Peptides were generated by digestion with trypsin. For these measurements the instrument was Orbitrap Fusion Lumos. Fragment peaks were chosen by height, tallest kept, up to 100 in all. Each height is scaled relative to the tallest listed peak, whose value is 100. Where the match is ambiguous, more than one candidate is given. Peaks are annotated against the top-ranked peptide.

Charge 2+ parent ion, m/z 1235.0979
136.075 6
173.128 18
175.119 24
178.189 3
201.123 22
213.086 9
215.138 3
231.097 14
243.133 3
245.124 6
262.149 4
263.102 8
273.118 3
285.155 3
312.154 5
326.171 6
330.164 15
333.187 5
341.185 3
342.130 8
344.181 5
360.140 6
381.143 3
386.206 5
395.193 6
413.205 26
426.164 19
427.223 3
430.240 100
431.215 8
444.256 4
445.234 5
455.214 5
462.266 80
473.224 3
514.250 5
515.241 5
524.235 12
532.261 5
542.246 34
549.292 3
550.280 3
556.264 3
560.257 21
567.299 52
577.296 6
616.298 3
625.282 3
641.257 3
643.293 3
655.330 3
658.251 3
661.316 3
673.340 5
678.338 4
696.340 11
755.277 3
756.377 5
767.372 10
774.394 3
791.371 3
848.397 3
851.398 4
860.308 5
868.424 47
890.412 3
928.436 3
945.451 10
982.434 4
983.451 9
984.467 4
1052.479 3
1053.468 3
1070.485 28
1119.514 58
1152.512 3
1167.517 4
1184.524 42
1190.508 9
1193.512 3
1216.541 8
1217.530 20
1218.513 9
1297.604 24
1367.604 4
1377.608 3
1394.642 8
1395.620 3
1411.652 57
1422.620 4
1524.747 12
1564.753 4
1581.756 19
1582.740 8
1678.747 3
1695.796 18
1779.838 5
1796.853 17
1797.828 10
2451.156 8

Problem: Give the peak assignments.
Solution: 175.12 = y1; 333.19 = y3; 430.24 = y4; 567.30 = y5; 696.34 = y6; 767.37 = y7; 868.42 = y8; 983.45 = y9; 1070.49 = y10; 1184.52 = y11; 1297.60 = y12; 1411.65 = y13; 1524.75 = y14; 1581.76 = y15; 791.37 = y15²⁺; 1695.80 = y16; 848.40 = y16²⁺; 1796.85 = y17; 201.12 = b2; 330.16 = b3; 431.22 = b4; 560.26 = b5; 673.34 = b6; 774.39 = b7; 945.45 = b9; 549.29 = y5-H2O; 550.28 = y5-NH3; 678.34 = y6-H2O; 851.40 = y8-NH3; 1052.48 = y10-H2O; 1053.47 = y10-NH3; 1394.64 = y13-NH3; 1779.84 = y17-NH3; 890.41 = y17-NH3²⁺; 312.15 = b3-H2O; 413.21 = b4-H2O; 542.25 = b5-H2O; 655.33 = b6-H2O; 756.38 = b7-H2O; 928.44 = b9-NH3; 173.13 = a2; 532.26 = a5; 213.09 = int(ET-H2O); 215.14 = int(IT); 231.10 = int(ET); 243.13 = int(LE); 273.12 = int(TNG); 285.16 = int(NGI); 326.17 = int(LET-H2O); 342.13 = int(ETE-H2O); 344.18 = int(LET); 360.14 = int(ETE); 473.22 = int(LETE)

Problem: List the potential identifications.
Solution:
1) SLETEITNGINLNSDTAEHPGTR (0.99)

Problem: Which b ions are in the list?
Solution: b2, b3, b4, b5, b6, b7 and b9.

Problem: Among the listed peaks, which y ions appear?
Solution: y1, y3, y4, y5, y6, y7, y8, y9, y10, y11, y12, y13, y14, y15, y16 and y17.

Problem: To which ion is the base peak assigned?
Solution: The ion observed at m/z 430.240 is y4. It represents the last 4 residues (PGTR), charge 1+.

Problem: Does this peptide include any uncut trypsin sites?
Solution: It has none.